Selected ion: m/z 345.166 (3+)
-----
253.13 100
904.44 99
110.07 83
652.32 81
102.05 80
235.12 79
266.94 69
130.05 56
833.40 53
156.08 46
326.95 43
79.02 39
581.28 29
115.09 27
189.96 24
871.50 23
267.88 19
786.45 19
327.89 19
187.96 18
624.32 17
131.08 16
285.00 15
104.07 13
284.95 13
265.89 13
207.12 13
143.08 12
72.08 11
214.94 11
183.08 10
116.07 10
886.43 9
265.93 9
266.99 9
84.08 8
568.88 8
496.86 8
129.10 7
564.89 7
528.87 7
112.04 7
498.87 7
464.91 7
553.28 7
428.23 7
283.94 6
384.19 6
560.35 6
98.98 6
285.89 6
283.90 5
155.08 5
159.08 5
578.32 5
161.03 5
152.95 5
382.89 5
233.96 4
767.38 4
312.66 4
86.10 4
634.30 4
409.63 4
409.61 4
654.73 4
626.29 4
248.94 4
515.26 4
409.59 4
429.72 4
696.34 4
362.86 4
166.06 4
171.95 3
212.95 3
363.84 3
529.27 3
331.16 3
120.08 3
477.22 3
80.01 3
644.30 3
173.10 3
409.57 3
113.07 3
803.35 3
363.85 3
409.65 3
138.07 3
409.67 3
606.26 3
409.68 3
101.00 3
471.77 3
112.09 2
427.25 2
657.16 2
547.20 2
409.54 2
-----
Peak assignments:
253.13	y2
904.44	y8
110.07	imm(H)
102.05	a1
235.12	y2-H2O
130.05	b1
833.40	y7
156.08	y1
183.08	b2-H2O
886.43	y8-H2O
428.23	b4
626.29	b6-H2O
477.22	y4
644.30	b6
138.07	y1-H2O
606.26	y5
112.09	imm(R-NH3)
Peptide matches: {"(+42.01)-SAARESHPH": "very strong"}
PTMs: acetylation on the N-terminus
Intensity explained: 44%
Bonds covered: 7 of 8
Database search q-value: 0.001
Organism: Homo sapiens
Order not fixed by the main ion series: A3-R4

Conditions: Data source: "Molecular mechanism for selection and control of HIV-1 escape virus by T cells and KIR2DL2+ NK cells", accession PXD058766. The study's record names Homo sapiens and Human immunodeficiency virus 1. Recorded for this sample: strain: CD4.221-C*12:02; material: B lymphoblastoid cells; treatment: HIV-1 NL4-3 PolV472A infection; genotype: virus Pol V472A mutant; time: 3 days post infection; extract: HLA class I peptides (W6/32 immunoprecipitation); fraction: even fraction pool. These are peptides measured without any protease digest. Instrument | Q Exactive HF.